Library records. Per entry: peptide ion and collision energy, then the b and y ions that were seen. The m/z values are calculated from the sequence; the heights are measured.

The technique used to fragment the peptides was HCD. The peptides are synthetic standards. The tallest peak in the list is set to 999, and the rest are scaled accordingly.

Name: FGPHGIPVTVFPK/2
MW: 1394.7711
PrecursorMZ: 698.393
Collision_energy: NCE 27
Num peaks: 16
147.113 62 y1
244.166 999 y2
391.234 312 y3
439.209 187 b4
496.230 125 b5
547.821 62 y10^2
596.348 312 y11^2
609.314 624 b6
624.859 187 y12^2
787.471 500 y7
900.555 62 y8
906.483 125 b9
957.577 312 y9
1005.552 312 b10
1094.636 125 y10
1152.620 624 b11

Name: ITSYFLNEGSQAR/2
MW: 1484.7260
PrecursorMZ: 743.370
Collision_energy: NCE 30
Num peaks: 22
175.119 80 y1
215.139 240 b2
246.156 60 y2
302.171 50 b3
324.159 10 y6^2
374.215 40 y3
461.247 70 y4
465.234 40 b4
511.257 60 y9^2
518.268 450 y5
592.788 20 y10^2
612.303 70 b5
636.304 10 y11^2
647.311 290 y6
686.828 10 y12^2
725.387 30 b6
761.354 999 y7
874.438 969 y8
1021.506 869 y9
1184.569 240 y10
1271.601 500 y11
1372.649 110 y12

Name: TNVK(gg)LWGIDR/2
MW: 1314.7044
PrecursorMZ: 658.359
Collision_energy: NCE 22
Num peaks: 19
175.119 150 y1
216.098 529 b2
290.146 260 y2
315.166 320 b3
403.230 110 y3
460.251 909 y4
501.280 140 y7^2
550.814 859 y8^2
557.304 450 b4
607.836 200 y9^2
646.331 999 y5
670.388 519 b5
759.415 869 y6
856.468 529 b6
913.489 70 b7
1001.553 759 y7
1026.573 250 b8
1100.621 270 y8
1141.600 130 b9

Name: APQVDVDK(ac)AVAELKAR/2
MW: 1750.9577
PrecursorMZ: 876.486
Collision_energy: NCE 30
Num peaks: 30
169.097 180 b2
175.119 120 y1
246.156 150 y2
297.156 350 b3
374.251 160 y3
396.224 330 b4
487.335 220 y4
511.251 380 b5
610.320 170 b6
616.378 180 y5
621.364 50 y11^2
678.878 50 y12^2
687.415 500 y6
725.346 180 b7
728.412 210 y13^2
786.483 360 y7
792.441 200 y14^2
840.968 999 y15^2
857.520 539 y8
895.452 110 b8
966.489 60 b9
1027.626 559 y9
1065.557 110 b10
1136.595 60 b11
1142.653 859 y10
1241.721 509 y11
1265.637 30 b12
1356.748 949 y12
1455.817 549 y13
1583.875 210 y14

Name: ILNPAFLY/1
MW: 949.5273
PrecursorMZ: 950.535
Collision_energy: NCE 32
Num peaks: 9
227.175 509 b2
295.165 140 y2
341.218 999 b3
438.271 290 b4
442.234 120 y3
509.308 350 b5
610.324 879 y5
656.377 579 b6
769.461 90 b7

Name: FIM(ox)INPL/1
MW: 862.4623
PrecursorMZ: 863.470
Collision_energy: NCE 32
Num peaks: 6
229.155 210 y2
261.160 190 b2
343.198 60 y3
408.195 999 b3
521.279 120 b4
635.322 70 b5

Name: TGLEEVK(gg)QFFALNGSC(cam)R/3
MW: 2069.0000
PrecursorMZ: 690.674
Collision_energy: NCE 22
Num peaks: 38
159.076 60 b2
175.119 60 y1
272.160 150 b3
297.127 30 y5^2
335.150 40 y2
353.669 90 y6^2
389.187 80 y7^2
401.203 180 b4
422.182 70 y3
462.721 140 y8^2
479.203 549 y4
500.259 80 b8^2
530.246 170 b5
536.256 120 y9^2
573.793 160 b9^2
593.246 999 y5
600.285 120 y10^2
629.314 519 b6
647.327 210 b10^2
682.846 450 b11^2
706.330 639 y6
721.354 310 y11^2
739.388 230 b12^2
770.888 210 y12^2
777.367 699 y7
796.409 140 b13^2
824.920 70 b14^2
835.409 280 y13^2
871.452 120 b7
899.931 410 y14^2
924.436 320 y8
956.473 120 y15^2
984.983 60 y16^2
999.511 130 b8
1071.504 120 y9
1146.579 160 b9
1293.647 60 b10
1364.684 70 b11

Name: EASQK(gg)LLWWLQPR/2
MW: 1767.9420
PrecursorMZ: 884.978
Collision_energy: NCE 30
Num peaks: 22
175.119 50 y1
201.087 20 b2
272.172 460 y2
400.230 270 y3
416.178 20 b4
513.314 240 y4
658.315 70 b5
677.393 30 y9^2
699.394 539 y5
741.422 20 y10^2
771.400 80 b6
784.938 30 y11^2
820.457 10 y12^2
884.484 90 b7
885.473 999 y6
998.557 460 y7
1070.563 60 b8
1111.641 390 y8
1256.642 30 b9
1353.779 100 y9
1369.726 30 b10
1497.785 10 b11